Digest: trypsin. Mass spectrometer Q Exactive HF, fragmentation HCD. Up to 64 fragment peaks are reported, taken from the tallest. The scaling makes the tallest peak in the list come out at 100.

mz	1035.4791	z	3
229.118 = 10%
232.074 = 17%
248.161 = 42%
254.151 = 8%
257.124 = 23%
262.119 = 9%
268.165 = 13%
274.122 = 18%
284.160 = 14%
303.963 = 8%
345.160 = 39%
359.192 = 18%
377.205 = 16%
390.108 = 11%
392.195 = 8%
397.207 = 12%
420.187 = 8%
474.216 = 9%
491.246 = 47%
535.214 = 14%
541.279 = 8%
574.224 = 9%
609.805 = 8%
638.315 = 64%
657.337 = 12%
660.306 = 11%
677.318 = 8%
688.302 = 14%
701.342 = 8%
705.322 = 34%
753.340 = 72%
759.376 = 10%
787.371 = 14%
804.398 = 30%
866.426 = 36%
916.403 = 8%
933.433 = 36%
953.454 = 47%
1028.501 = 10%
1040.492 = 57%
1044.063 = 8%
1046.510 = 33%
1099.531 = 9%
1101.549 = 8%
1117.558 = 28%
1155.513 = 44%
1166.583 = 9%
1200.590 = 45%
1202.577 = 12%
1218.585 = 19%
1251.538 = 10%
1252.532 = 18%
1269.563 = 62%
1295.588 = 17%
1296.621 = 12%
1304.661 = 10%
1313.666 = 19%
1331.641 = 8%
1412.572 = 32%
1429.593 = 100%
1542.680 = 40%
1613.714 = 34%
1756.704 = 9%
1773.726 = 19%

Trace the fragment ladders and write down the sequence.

The precursor at m/z 1035.4791 with charge 3+ has a neutral mass of 3103.415 Da.

The y series is read from the C-terminus and starts from water plus a proton (19.018):
y2 248.161: +229.143 = possibly K + T (order not shown)
y3 377.205: +129.044 = E
y4 491.246: +114.041 = N
y5 638.315: +147.069 = F
y6 753.340: +115.025 = D
y7 866.426: +113.086 = L/I
y8 953.454: +87.028 = S
y9 1040.492: +87.038 = S
y10 1155.513: +115.021 = D
y11 1269.563: +114.050 = N
y12 1429.593: +160.030 = C(+57.02)
y13 1542.680: +113.087 = L/I
y14 1613.714: +71.034 = A
y15 1773.726: +160.012 = C(+57.02)
Gap from the last y ion to MH+: 1330.70 = residues left unassigned

b-ion ladder, read starting at the N-terminus, from a single proton (1.007):
b? 257.124: +256.117 = maybe Q + Q
b? 420.187: +163.063 = Y
b? 535.214: +115.027 = D
b? 705.322: +170.108 = possibly A + V, or G + L/I (order not shown)
b? 804.398: +99.076 = V
b? 933.433: +129.035 = E
b? 1046.510: +113.077 = L/I
b? 1117.558: +71.048 = A

Between the cleavages of b 1117.558 and y 1773.726, by the precursor mass: 214.15 = possibly L/I + T (order not shown)

Putting the steps together: [256.117]YD[170.108]VELA[214.15]C(+57.02)ALC(+57.02)NDSSLDFNE[229.143]. This is not a full sequence. Leu and Ile weigh the same, so both are written L.

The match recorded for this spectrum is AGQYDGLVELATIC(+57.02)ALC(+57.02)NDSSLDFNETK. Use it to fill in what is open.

- AGQ: calculated 256.117, observed 256.117
- GL: calculated 170.106, observed 170.108
- TI: calculated 214.132, observed 214.15
- TK: calculated 229.143, observed 229.143
Whole peptide: calculated 3103.411 Da, measured 3103.415.

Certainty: 0.99
Assignments: [(229.12, "internal VE"), (232.07, "internal C(+57.02)A"), (248.16, "y2"), (257.12, "b3"), (262.12, "internal FN"), (274.12, "internal IC(+57.02)"), (345.16, "internal IC(+57.02)A"), (359.19, "y3-H2O"), (377.21, "y3"), (390.11, "internal C(+57.02)ND"), (392.20, "a4"), (420.19, "b4"), (474.22, "y4-NH3"), (491.25, "y4"), (535.21, "b5"), (574.22, "b6-H2O"), (638.32, "y5"), (688.30, "b7-NH3"), (705.32, "b7"), (753.34, "y6"), (787.37, "b8-NH3"), (804.40, "b8"), (866.43, "y7"), (916.40, "b9-NH3"), (933.43, "b9"), (953.45, "y8"), (1028.50, "b10-H2O"), (1040.49, "y9"), (1046.51, "b10"), (1099.53, "b11-H2O"), (1117.56, "b11"), (1155.51, "y10"), (1200.59, "b12-H2O"), (1218.59, "b12"), (1251.54, "y11-H2O"), (1252.53, "y11-NH3"), (1269.56, "y11"), (1313.67, "b13-H2O"), (1412.57, "y12-NH3"), (1429.59, "y12"), (1542.68, "y13"), (1613.71, "y14"), (1756.70, "y15-NH3"), (1773.73, "y15")]